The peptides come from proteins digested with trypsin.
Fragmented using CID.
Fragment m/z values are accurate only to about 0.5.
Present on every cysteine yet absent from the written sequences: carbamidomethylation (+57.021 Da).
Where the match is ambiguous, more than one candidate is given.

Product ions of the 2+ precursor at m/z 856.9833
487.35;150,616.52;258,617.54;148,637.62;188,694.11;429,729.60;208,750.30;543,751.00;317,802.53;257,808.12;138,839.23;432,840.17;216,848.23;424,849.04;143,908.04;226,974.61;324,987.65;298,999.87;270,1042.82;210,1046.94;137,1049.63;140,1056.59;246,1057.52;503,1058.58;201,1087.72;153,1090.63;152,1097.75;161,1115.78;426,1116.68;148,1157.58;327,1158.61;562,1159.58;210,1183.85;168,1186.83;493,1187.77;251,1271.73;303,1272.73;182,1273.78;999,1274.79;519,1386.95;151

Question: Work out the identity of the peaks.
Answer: 487.35 = y4+, 616.52 = y5+ +E, 729.60 = y6+ +I, 987.65 = y8+ +EE, 1115.78 = y9+ +Q, 1186.83 = y10+ +A, 1273.78 = y11+ +S, 637.62 = y11++, 1386.95 = y12+ +L, 694.11 = y12++, 1097.75 = b10+, 848.23 = prec-H2O++, 1116.68 = y9+ isotope, 1187.77 = y10+ isotope, 1274.79 = y11+ isotope

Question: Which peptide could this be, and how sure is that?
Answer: VNLLSAQEEIELAKR
Conf.: near certain
Other candidates: none close

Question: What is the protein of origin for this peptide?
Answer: RNA polymerase sigma factor SigA (sigA, P0A0I8), residues 109 to 123.

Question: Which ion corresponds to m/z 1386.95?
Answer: m/z 1386.95 is due to y12+, that is, the last 12 residues (LSAQEEIELAKR), charge 1+.